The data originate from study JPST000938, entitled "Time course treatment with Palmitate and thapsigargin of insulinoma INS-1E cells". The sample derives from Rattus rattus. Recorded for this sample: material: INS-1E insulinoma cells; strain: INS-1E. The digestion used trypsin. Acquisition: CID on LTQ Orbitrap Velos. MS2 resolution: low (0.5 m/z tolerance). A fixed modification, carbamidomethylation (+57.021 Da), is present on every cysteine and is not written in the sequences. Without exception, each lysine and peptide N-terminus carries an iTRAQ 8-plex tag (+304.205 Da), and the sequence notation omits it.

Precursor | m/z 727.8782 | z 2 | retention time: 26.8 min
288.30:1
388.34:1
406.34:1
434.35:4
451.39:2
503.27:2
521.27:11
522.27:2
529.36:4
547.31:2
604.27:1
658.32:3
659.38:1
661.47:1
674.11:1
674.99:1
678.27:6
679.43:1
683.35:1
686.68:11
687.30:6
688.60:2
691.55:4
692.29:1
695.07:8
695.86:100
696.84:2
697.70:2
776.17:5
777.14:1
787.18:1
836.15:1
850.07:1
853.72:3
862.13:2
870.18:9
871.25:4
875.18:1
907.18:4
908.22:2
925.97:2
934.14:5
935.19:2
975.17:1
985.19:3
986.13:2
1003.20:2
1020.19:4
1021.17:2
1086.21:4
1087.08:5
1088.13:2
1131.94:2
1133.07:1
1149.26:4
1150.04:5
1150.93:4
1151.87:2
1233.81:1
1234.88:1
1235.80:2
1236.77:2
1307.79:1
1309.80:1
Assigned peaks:
529.36,y4
658.32,y5
521.27,b2
522.27,b2 isotope
659.38,y5 isotope
Interpretation: TDM(+15.99)EEIIQR
Confidence in the match: highly likely, 90%
Elemental formula: C53[13C]7H103N16[15N]O22S; Calculated monoisotopic mass: 1453.7389 Da; Error: +2.0 ppm; Matched intensity: 8%; Protein match: Polyadenylate-binding protein-interacting protein 1 (Paip1, A0A0G2JVP5); Position in protein: 387-395; Observed mass: 1453.742 Da; Order not fixed by the main ion series: T1-D2, M3-E4, I6-R9